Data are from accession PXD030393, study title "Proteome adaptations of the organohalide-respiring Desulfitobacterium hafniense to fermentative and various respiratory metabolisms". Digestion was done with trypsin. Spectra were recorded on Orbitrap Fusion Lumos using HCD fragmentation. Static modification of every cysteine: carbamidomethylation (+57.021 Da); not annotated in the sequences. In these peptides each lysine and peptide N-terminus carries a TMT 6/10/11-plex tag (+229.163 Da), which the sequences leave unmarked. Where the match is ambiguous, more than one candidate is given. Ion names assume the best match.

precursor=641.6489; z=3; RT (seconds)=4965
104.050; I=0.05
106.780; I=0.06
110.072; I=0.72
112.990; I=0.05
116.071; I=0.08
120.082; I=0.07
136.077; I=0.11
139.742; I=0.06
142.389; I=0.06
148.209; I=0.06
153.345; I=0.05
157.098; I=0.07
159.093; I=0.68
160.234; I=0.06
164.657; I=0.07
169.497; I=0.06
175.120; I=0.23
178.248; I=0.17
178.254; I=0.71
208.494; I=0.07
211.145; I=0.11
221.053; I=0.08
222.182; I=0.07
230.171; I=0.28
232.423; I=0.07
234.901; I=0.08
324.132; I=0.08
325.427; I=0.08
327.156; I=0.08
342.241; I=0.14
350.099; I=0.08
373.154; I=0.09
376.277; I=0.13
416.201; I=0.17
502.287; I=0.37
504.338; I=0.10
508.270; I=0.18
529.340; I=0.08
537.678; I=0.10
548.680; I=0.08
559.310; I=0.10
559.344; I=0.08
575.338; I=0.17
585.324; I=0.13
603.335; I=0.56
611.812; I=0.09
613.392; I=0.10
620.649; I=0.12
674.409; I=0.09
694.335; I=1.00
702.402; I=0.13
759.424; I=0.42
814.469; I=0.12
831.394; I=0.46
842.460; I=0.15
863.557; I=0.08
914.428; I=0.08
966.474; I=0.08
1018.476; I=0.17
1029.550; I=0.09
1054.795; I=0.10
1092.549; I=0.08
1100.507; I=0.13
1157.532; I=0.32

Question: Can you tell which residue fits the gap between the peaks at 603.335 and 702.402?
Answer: The spacing of 99.067 matches valine (V), whose residue mass is 99.068.

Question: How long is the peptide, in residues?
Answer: Peptide length = 14 residues.

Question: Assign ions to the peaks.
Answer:
175.120 → y(1) +R
508.270 → y(3) +WF
694.335 → y(5) +GE
831.394 → y(6) +H
416.201 → y(6)(2+)
502.287 → b(3) +GTN
603.335 → b(4) +T
702.402 → b(5) +V
759.424 → b(6) +G
1092.549 → b(8) +M(+15.99)W
1100.507 → y(8)-CH4SO
1157.532 → y(9)-CH4SO
585.324 → b(4)-H2O
842.460 → b(7)-CH4SO
575.338 → a(4)
674.409 → a(5)
157.098 → internal-VG
324.132 → internal-HGE
373.154 → internal-GEW
110.072 → Imm-H
120.082 → Imm-F
159.093 → Imm-W
230.171 → cleaved tag

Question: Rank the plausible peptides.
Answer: {"GTNTVGM(+15.99)WHGEWFR": "99%"}

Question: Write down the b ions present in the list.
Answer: b3, b4, b5, b6 and b8.

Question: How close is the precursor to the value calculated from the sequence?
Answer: The calculated m/z is 641.6438, so the error is +7.9 ppm.

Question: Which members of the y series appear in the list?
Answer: y1, y3, y5 and y6.